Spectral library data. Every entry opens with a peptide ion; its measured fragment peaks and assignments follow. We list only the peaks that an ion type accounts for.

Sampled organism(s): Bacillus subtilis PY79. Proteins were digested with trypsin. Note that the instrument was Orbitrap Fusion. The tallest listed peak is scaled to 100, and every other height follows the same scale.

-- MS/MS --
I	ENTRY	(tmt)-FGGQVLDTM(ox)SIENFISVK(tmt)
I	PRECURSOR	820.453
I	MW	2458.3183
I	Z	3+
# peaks
mass:120.0810 | height:14 | assignment:imm(F); mass:173.1289 | height:8 | assignment:SI-CO internal; mass:201.1237 | height:4 | assignment:SI internal; mass:217.0646 | height:7 | assignment:M(ox)S-H2O internal; mass:217.0825 | height:4 | assignment:DT internal; mass:229.1189 | height:4 | assignment:LD internal; mass:230.1707 | height:43 | assignment:whole tag; mass:235.0752 | height:6 | assignment:M(ox)S internal; mass:249.0909 | height:4 | assignment:TM(ox) internal; mass:376.2769 | height:63 | assignment:y1
mass:377.2400 | height:8 | assignment:b1; mass:475.3457 | height:26 | assignment:y2; mass:491.2827 | height:8 | assignment:b3; mass:562.3780 | height:82 | assignment:y3; mass:591.3470 | height:14 | assignment:a4; mass:619.3425 | height:77 | assignment:b4; mass:675.4626 | height:49 | assignment:y4; mass:690.4160 | height:25 | assignment:a5; mass:701.3853 | height:4 | assignment:b5-NH3; mass:718.4113 | height:100 | assignment:b5
mass:803.5021 | height:8 | assignment:a6; mass:822.5309 | height:25 | assignment:y5; mass:831.4949 | height:64 | assignment:b6; mass:946.5220 | height:81 | assignment:b7; mass:1019.5726 | height:4 | assignment:a8; mass:1029.5598 | height:14 | assignment:b8-H2O; mass:1047.5707 | height:30 | assignment:b8; mass:1130.6018 | height:4 | assignment:b9-CH4SO; mass:1194.6016 | height:5 | assignment:b9; mass:1217.6373 | height:4 | assignment:b10-CH4SO
mass:1263.6267 | height:7 | assignment:b10-H2O; mass:1281.6473 | height:4 | assignment:b10
Probability correct: 90%

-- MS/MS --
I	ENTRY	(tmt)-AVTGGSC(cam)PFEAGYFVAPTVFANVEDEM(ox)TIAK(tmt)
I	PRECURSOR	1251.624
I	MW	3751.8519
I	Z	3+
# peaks
mass:120.0807 | height:17 | assignment:imm(F); mass:136.0756 | height:19 | assignment:imm(Y); mass:171.1127 | height:4 | assignment:VA internal; mass:181.0972 | height:14 | assignment:PT-H2O internal; mass:199.1076 | height:5 | assignment:PT internal; mass:217.1336 | height:17 | assignment:PF-CO internal; mass:230.1703 | height:23 | assignment:whole tag; mass:245.1285 | height:8 | assignment:PF internal; mass:273.2126 | height:3 | assignment:a1; mass:280.1660 | height:6 | assignment:PTV-H2O internal
mass:298.1765 | height:5 | assignment:PTV internal; mass:301.2077 | height:9 | assignment:b1; mass:374.1716 | height:26 | assignment:PFE internal; mass:376.2764 | height:31 | assignment:y1; mass:400.2760 | height:13 | assignment:b2; mass:432.2242 | height:5 | assignment:VFAN internal; mass:445.2083 | height:7 | assignment:PFEA internal; mass:447.3138 | height:32 | assignment:y2; mass:501.3240 | height:11 | assignment:b3; mass:558.3451 | height:5 | assignment:b4
mass:560.3975 | height:15 | assignment:y3; mass:615.3666 | height:10 | assignment:b5; mass:661.4462 | height:9 | assignment:y4; mass:674.4086 | height:4 | assignment:a6; mass:684.3901 | height:7 | assignment:b6-H2O; mass:702.4005 | height:25 | assignment:b6; mass:744.4847 | height:5 | assignment:y5-CH4SO; mass:834.4359 | height:25 | assignment:a7; mass:844.4186 | height:20 | assignment:b7-H2O; mass:862.4308 | height:100 | assignment:b7
mass:873.5247 | height:10 | assignment:y6-CH4SO; mass:959.4853 | height:11 | assignment:b8; mass:988.5484 | height:7 | assignment:y7-CH4SO; mass:1078.5602 | height:5 | assignment:a9; mass:1106.5505 | height:13 | assignment:b9; mass:1117.5973 | height:16 | assignment:y8-CH4SO; mass:1235.5962 | height:35 | assignment:b10; mass:1306.6300 | height:11 | assignment:b11; mass:1330.7131 | height:5 | assignment:y10-CH4SO; mass:1363.6526 | height:4 | assignment:b12
Probability correct: 99%